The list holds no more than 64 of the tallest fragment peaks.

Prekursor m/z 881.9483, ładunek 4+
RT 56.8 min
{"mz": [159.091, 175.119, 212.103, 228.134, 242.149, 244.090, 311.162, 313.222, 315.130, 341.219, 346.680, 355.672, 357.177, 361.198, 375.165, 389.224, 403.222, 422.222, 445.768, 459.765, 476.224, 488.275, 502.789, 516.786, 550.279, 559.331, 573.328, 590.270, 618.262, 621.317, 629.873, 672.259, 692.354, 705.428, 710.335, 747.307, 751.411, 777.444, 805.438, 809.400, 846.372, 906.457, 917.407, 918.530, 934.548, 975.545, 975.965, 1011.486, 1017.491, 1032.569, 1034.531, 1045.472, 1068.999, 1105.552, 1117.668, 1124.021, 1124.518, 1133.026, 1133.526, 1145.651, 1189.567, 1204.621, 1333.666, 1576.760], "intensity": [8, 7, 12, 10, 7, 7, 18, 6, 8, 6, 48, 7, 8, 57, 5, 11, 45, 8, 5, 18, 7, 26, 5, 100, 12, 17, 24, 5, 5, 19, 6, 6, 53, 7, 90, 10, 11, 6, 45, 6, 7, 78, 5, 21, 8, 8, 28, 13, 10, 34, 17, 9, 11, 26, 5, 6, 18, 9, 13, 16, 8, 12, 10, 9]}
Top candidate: [Acetyl]-LMHQAALLGGLIQDAPNYGWEVAQPVPHDWR
Chance of being right: 0.90
Other contenders: none
PTMs: acetylation on the N-terminus; Molecular formula: C161H238N44O44S; Precursor error: +5.1 ppm; Species: Homo sapiens; Observed mass: 3523.764 Da; Residues whose order the peaks leave open: L1-L11, P16-Y18, G19-W20, A23-Q24, P27-H28
Interpreted peaks: 175.12 (y1) | 361.20 (y2) | 476.22 (y3) | 710.34 (y5) | 355.67 (y5++) | 809.40 (y6) | 906.46 (y7) | 1105.55 (y9) | 1204.62 (y10) | 1333.67 (y11) | 1576.76 (y13) | 975.97 (y16++) | 1011.49 (y17++) | 1069.00 (y18++) | 1133.03 (y19++) | 1189.57 (y20++) | 1017.49 (y8-NH3) | 1124.02 (y19-H2O++) | 1124.52 (y19-NH3++) | 228.13 (int(LGG)) | 315.13 (int(QDA)) | 341.22 (int(LLGG)) | 357.18 (int(IQD)) | 375.17 (int(PNY)) | 618.26 (int(PNYGW)) | 747.31 (int(PNYGWE)) | 159.09 (W immonium) | 1133.53 (y19++ iso1)

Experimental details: Organism of origin: Homo sapiens. The digestion used trypsin. Ion dissociation was performed by HCD.